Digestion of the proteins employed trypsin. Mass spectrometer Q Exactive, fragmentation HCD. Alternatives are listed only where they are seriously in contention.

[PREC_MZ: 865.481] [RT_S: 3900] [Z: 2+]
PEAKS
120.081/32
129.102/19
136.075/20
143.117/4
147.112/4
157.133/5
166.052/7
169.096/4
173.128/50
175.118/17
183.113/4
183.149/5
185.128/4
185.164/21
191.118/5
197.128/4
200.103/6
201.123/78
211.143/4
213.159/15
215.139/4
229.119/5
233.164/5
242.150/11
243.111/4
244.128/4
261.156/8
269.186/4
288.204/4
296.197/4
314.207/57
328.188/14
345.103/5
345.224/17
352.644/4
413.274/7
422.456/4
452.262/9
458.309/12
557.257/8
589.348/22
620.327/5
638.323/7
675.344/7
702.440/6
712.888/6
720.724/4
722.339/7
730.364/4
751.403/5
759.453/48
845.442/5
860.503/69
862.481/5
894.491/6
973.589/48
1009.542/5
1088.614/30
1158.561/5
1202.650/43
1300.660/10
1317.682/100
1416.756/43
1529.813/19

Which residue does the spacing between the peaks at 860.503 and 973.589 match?
The match is leucine or isoleucine (L/I): gap 113.086, residue mass 113.084.

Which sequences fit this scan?
- SILVDNDLTGLMLGLR, probability 0.99

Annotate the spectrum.
a2: 173.128
y1: 175.118
b2-H2O: 183.113
internal LV-CO: 185.164
internal LT-H2O: 197.128
b2: 201.123
internal LV: 213.159
internal LT: 215.139
internal DL: 229.119
y2: 288.204
b3-H2O: 296.197
b3: 314.207
internal LVD: 328.188
internal DND: 345.103
y3: 345.224
b4: 413.274
y4: 458.309
y5: 589.348
y6: 702.440
y7: 759.453
y8: 860.503
y9: 973.589
y10: 1088.614
y11: 1202.650
y12-NH3: 1300.660
y12: 1317.682
y13: 1416.756
y14: 1529.813

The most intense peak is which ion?
m/z: 1317.682 | Ion: y12 | Description: the last 12 residues (DNDLTGLMLGLR), charge 1+

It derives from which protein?
Ribulokinase (araB, E6MHY2, Pseudoramibacter alactolyticus), residues 390 to 405.